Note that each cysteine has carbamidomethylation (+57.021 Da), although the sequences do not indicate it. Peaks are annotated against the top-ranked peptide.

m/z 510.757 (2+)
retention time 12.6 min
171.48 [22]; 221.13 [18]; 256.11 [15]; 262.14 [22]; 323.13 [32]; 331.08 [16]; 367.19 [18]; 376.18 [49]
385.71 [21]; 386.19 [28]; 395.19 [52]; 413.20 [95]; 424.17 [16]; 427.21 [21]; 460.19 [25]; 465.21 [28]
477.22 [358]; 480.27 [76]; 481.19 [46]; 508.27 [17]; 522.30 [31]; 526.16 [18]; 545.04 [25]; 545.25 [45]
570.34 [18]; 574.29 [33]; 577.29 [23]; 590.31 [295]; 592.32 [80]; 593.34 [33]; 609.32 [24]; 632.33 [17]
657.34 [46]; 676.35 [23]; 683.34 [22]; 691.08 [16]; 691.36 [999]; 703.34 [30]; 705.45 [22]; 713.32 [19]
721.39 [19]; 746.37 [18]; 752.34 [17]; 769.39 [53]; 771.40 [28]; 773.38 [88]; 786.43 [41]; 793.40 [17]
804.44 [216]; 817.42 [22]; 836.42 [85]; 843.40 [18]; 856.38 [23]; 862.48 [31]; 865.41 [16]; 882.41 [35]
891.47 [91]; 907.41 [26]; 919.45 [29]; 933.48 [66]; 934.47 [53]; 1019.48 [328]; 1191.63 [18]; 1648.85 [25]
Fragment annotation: 262.14: y2 | 376.18: y3 | 477.22: y4 | 590.31: y5 | 691.36: y6 | 804.44: y7 | 891.47: y8 | 460.19: y4-NH3 | 786.43: y7-H2O | 413.20: b4-H2O
Top candidate: ESITITNDK
Confidence: high, 99%
PTMs: none | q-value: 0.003 | Protein's organism: Periconia digitata | Peptide ends: one end was not made by the enzyme | Order not shown by the fragments: D8-K9

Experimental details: Source organism: Periconia digitata. Experimental condition: strain: Y3 (CNCM I-4278); material: mycelium. The protease used was trypsin. Instrument of acquisition: timsTOF Pro.